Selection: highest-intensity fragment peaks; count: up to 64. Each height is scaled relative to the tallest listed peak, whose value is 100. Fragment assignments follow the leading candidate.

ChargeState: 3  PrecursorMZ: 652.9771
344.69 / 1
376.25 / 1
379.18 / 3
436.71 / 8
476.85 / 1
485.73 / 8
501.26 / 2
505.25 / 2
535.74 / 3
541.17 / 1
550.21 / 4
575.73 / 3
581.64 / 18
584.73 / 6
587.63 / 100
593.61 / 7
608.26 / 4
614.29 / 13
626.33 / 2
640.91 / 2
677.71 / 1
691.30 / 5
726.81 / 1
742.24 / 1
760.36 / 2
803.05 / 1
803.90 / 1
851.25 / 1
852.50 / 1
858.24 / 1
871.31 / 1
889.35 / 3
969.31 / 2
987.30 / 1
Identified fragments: [(379.18, "b3-H3PO4 2+"), (436.71, "b4-H3PO4 2+"), (485.73, "b4 2+ or y6-NH3 2+"), (505.25, "y2"), (550.21, "b5 2+"), (584.73, "b6-H3PO4 2+"), (626.33, "y8-H2O 2+"), (691.30, "y4"), (760.36, "y5-H3PO4"), (889.35, "y6-H3PO4")]
Likeliest peptide: (+229.16)-TK(+229.16)S(+79.97)DES(+79.97)GEEK(+229.16)
Assignment confidence: 65%
Other candidates: (+229.16)-T(+79.97)K(+229.16)SDES(+79.97)GEEK(+229.16) (30%)
The fragments leave the site open.
Taxon: Homo sapiens | Precursor neutral mass: 1955.909 Da

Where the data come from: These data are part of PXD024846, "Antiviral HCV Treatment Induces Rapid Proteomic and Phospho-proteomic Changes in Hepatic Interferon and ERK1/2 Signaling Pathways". This sample is of Homo sapiens origin. The sample: material: liver biopsy; clinical group: chronic hepatitis C virus infection; treatment: before and after direct-acting antiviral therapy mixed in TMT plex. Which instrument? Orbitrap Fusion. The fragment scans are low resolution (about ±0.5 m/z).